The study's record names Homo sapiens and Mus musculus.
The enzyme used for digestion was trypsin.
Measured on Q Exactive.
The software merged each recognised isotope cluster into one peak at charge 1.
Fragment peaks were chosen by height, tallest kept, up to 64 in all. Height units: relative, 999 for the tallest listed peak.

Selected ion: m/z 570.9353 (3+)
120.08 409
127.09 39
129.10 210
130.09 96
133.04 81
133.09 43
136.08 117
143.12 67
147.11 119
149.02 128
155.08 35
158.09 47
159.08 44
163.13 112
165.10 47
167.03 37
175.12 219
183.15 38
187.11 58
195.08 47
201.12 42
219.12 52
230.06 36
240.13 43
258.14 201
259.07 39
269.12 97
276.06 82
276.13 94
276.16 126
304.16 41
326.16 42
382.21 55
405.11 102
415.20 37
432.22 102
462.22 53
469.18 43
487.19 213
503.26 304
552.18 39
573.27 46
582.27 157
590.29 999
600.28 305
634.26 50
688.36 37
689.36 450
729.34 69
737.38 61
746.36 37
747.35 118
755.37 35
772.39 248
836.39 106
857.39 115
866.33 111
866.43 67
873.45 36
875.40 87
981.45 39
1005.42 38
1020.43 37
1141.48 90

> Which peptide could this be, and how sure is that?
1. IPGNW[+31.9898]FQM[+15.9949]VSAQER, 90%

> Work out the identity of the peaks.
| m/z | ion |
|---|---|
| 590.29 | y5 |
| 689.36 | y6 |
| 120.08 | imm. F |
| 600.28 | b5 |
| 503.26 | y4 |
| 772.39 | y7-CH4SO |
| 175.12 | y1 |
| 487.19 | int(PGNW[+31.9898]) |
| 258.14 | int(VSA) |
| 582.27 | b5-H2O |
| 747.35 | b6 |
| 857.39 | b7-H2O |
| 836.39 | y7 |
| 432.22 | y3 |
| 269.12 | int(PGN) |
| 276.13 | int(FQ) |
| 875.40 | b7 |
| 729.34 | b6-H2O |
| 187.11 | int(VS) |
| 382.21 | b4 |
| 634.26 | int(PGNW[+31.9898]F) |
| 158.09 | y1-NH3 |
| 573.27 | y5-NH3 |
| 159.08 | int(SA) |
| 240.13 | int(VSA-H2O) |
| 304.16 | y2 |
| 127.09 | int(PG-CO) |
| 183.15 | a2 |
| 1005.42 | b8-NH3 |
| 415.20 | y3-NH3 |
| 155.08 | int(PG) |